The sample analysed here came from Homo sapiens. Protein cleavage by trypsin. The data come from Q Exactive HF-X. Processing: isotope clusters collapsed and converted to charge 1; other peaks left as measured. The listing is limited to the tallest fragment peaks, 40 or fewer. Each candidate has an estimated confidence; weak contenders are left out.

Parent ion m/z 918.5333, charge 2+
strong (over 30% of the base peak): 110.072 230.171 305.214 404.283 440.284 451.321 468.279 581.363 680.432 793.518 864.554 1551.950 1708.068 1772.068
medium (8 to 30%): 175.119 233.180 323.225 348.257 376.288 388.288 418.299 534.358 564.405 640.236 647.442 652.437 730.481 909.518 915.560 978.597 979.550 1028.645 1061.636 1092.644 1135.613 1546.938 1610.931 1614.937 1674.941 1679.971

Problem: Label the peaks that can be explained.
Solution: y1 +K(+304.21) = 451.32, b1 +(+304.21)-Y = 468.28, b2 +L = 581.36, b3 +V = 680.43, b4 +L = 793.52, b5 +A = 864.55, b6 +N = 978.60, y2-64 = 534.36, y3-64 = 647.44, y7-64 = 1092.64, b7-64 = 1061.64, a1 = 440.28, a3 = 652.44, cleaved tag = 305.21

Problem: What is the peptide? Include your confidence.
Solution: (+304.21)-YLVLANM(+15.99)LM(+15.99)K(+304.21)
Confidence: very likely

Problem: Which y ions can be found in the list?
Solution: y1.